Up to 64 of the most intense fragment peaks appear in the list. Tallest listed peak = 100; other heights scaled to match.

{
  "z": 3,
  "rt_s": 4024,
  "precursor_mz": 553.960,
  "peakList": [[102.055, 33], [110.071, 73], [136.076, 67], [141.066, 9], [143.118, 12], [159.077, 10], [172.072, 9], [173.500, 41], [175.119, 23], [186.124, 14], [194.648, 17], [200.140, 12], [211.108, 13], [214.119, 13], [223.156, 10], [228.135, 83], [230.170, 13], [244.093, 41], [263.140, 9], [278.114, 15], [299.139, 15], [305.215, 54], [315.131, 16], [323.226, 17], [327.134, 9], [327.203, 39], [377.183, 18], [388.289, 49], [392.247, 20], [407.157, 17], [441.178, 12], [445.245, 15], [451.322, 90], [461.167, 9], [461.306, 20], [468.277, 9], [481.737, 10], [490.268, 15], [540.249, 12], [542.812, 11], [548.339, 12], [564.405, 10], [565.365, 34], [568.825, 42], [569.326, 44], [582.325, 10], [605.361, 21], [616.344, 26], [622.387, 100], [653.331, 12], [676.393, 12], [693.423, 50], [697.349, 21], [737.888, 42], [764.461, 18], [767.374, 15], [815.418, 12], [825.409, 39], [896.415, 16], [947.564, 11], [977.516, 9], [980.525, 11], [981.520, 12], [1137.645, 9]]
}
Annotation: 102.055 -> E immonium | 136.076 -> Y immonium | 200.140 -> a2 | 211.108 -> b2-NH3 | 228.135 -> b2 | 305.215 -> whole tag | 315.131 -> int(NEA) | 327.203 -> b3 | 377.183 -> int(NVY) | 407.157 -> int(YNE) | 441.178 -> int(YYN) | 451.322 -> y1 | 490.268 -> b4 | 540.249 -> int(NVYY) | 548.339 -> y2-NH3 | 565.365 -> y2 | 605.361 -> y3-NH3 | 622.387 -> y3 | 653.331 -> b5 | 676.393 -> y4-NH3 | 693.423 -> y4 | 764.461 -> y5 | 767.374 -> b6 | 896.415 -> b7
Sequence: INVYYNEAAGNK[TMTpro], 99%
Modified residues: a TMTpro tag on K12
Molecular formula: C68[13C]7H115N17[15N]2O23
Theoretical neutral mass: 1658.8589 Da
Intensity explained: 49%
Bonds covered: 10 of 11
From protein: Tubulin beta-2A chain (Tubb2a, Q7TMM9)
Taxon: Mus musculus
Neutral mass: 1658.858 Da
Residues the ladder does not order: I1-N2

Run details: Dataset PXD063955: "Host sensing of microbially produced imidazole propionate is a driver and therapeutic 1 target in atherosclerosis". Taxonomy: Mus musculus. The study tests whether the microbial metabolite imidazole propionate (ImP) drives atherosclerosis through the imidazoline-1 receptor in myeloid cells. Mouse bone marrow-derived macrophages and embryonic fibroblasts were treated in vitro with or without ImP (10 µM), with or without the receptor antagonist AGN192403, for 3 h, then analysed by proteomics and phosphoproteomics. Proteins were cut into peptides with trypsin. Instrument: Orbitrap Fusion, HCD.